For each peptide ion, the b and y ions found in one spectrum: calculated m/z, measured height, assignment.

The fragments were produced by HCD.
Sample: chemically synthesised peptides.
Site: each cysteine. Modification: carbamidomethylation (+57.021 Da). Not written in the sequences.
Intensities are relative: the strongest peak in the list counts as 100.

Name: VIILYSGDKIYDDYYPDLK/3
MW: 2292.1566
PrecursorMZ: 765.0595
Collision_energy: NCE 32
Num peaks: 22
147.113 17 y1
213.160 100 b2
260.197 52 y2
326.244 42 b3
375.224 5 y3
439.328 7 b4
472.277 84 y4
635.340 14 y5
716.853 2 y11 2+
774.367 3 y12 2+
798.403 11 y6
802.878 4 y13 2+
846.394 19 y14 2+
913.430 11 y7
927.925 29 y15 2+
984.467 19 y16 2+
1028.457 12 y8
1041.009 20 y17 2+
1191.520 26 y9
1304.604 13 y10
1432.699 4 y11
1691.780 3 y14

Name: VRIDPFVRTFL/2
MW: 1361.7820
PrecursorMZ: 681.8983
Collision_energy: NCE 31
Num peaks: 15
132.102 1 y1
256.177 6 b2
279.170 2 y2
484.288 93 b4
492.293 6 b8 2+
536.319 2 y4
542.817 2 b9 2+
616.351 3 b10 2+
635.388 2 y5
728.409 4 b6
782.456 1 y6
827.477 4 b7
879.509 100 y7
994.536 4 y8
1107.620 8 y9

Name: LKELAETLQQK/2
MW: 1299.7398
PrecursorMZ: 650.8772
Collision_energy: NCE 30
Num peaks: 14
147.113 57 y1
242.186 64 b2
275.171 19 y2
371.229 42 b3
373.706 6 y6 2+
403.230 19 y3
484.313 10 b4
516.314 8 y4
594.335 48 y10 2+
617.362 30 y5
746.404 36 y6
817.441 71 y7
930.525 64 y8
1059.568 100 y9

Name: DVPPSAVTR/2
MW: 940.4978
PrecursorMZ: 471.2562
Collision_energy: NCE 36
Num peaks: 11
175.119 6 y1
215.103 4 b2
276.167 2 y2
312.155 1 b3
315.682 52 y6 2+
364.208 55 y7 2+
375.235 3 y3
446.272 10 y4
533.304 34 y5
630.357 100 y6
727.410 33 y7

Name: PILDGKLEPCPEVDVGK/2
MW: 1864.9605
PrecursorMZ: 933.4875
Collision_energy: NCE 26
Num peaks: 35
147.113 5 y1
204.134 23 y2
211.144 22 b2
303.203 39 y3
324.228 16 b3
418.230 25 y4
439.255 42 b4
496.277 6 b5
517.298 10 y5
624.372 38 b6
646.341 1 y6
675.342 4 b12 2+
714.364 11 y13 2+
724.876 2 b13 2+
737.456 34 b7
743.393 26 y7
771.877 9 y14 2+
782.390 20 b14 2+
828.419 35 y15 2+
831.924 10 b15 2+
860.435 4 b16 2+
866.498 83 b8
884.961 5 y16 2+
903.424 4 y8
1000.477 100 y9
1123.582 12 b10
1129.519 26 y10
1242.604 30 y11
1349.677 5 b12
1370.698 5 y12
1427.720 14 y13
1448.745 9 b13
1542.747 6 y14
1563.772 9 b14
1662.841 4 b15

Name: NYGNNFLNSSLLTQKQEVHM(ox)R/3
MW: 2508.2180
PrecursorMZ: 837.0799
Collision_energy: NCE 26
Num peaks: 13
175.119 4 y1
278.114 30 b2
335.135 8 b3
449.178 5 b4
743.396 6 y12 2+
786.912 16 y13 2+
815.383 7 y6
843.933 32 y14 2+
900.475 66 y15 2+
974.009 35 y16 2+
1031.031 23 y17 2+
1088.052 16 y18 2+
1116.563 100 y19 2+

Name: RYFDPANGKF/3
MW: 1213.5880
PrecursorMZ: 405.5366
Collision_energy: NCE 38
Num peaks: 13
166.086 11 y1
233.126 3 y4 2+
294.181 10 y2
317.171 1 y6 2+
320.172 21 b2
340.164 1 b5 2+
351.203 11 y3
448.219 3 y8 2+
465.246 3 y4
467.240 26 b3
582.267 100 b4
633.336 1 y6
679.320 4 b5

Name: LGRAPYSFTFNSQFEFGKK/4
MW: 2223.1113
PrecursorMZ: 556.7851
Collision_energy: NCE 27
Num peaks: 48
147.113 7 y1
171.113 1 b2
199.629 2 b4 2+
240.152 2 y4 2+
248.156 24 b5 2+
275.208 3 y2
304.674 1 y5 2+
327.214 2 b3
329.687 20 b6 2+
332.229 8 y3
373.203 23 b7 2+
378.208 7 y6 2+
398.251 10 b4
411.208 5 y10 3+
444.891 7 y11 3+
446.737 12 b8 2+
479.298 19 y4
485.753 10 y8 2+
493.914 8 y12 3+
495.304 2 b5
497.261 13 b9 2+
522.924 1 y13 3+
542.775 29 y9 2+
570.795 3 b10 2+
608.340 16 y5
616.309 56 y10 2+
627.817 6 b11 2+
633.309 2 y16 3+
658.367 29 b6
666.833 100 y11 2+
671.333 7 b12 2+
685.343 1 y17 3+
704.350 23 y18 3+
735.362 2 b13 2+
740.367 39 y12 2+
745.399 33 b7
755.409 28 y6
783.883 46 y13 2+
865.415 4 y14 2+
883.467 6 y7
892.468 9 b8
970.499 10 y8
993.515 4 b9
1027.510 1 y17 2+
1084.542 9 y9
1140.584 1 b10
1231.611 3 y10
1332.658 1 y11

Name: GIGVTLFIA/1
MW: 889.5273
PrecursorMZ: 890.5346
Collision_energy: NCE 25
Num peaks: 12
171.113 1 b2
203.139 5 y2
228.134 3 b3
327.203 11 b4
350.207 5 y3
428.250 32 b5
463.292 4 y4
541.334 42 b6
564.339 10 y5
688.403 100 b7
720.429 2 y7
801.487 62 b8

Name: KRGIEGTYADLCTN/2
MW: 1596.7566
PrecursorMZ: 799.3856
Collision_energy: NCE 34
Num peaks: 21
133.061 26 y1
234.108 34 y2
285.203 3 b2
371.714 2 b7 2+
394.139 23 y3
453.246 9 b8 2+
455.309 7 b4
488.764 9 b9 2+
507.223 2 y4
546.278 95 b10 2+
584.352 19 b5
602.820 15 b11 2+
641.373 6 b6
682.835 6 b12 2+
733.359 3 b13 2+
742.421 10 b7
905.484 11 b8
976.521 17 b9
1091.548 100 b10
1204.632 25 b11
1364.663 3 b12